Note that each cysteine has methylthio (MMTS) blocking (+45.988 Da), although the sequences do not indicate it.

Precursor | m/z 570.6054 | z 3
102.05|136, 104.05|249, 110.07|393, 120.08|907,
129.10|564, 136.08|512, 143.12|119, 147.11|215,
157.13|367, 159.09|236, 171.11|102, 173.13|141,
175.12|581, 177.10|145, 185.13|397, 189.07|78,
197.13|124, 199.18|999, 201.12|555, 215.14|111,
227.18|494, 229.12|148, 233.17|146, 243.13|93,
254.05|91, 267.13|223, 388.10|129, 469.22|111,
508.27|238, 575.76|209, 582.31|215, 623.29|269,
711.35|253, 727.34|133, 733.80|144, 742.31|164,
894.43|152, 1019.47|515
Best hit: ILALCMGNHELYMR (very high)
Chemical formula: C73H120N20O19S4 | Matched intensity: 50% | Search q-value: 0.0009 | Measured neutral mass: 1708.794 Da
Marked peaks:
102.05 → Imm-E
104.05 → Imm-M
110.07 → Imm-H
136.08 → Imm-Y
175.12 → y1
185.13 → int. LA
199.18 → a2
227.18 → b2
469.22 → y3
575.76 → y9^2+
582.31 → y4
711.35 → y5
733.80 → y12-17^2+
742.31 → y12^2+
1019.47 → y8

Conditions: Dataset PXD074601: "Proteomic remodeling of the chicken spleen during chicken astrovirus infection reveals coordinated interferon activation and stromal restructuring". In terms of species, the sample is from Gallus gallus. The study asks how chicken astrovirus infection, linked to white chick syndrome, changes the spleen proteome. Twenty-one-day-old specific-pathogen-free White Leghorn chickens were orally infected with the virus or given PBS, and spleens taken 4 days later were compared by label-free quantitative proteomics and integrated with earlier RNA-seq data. The sample: strain: specific-pathogen-free White Leghorn; material: spleen; time: 4 days post-infection. Digestion was done with trypsin. MS instrument: Q Exactive.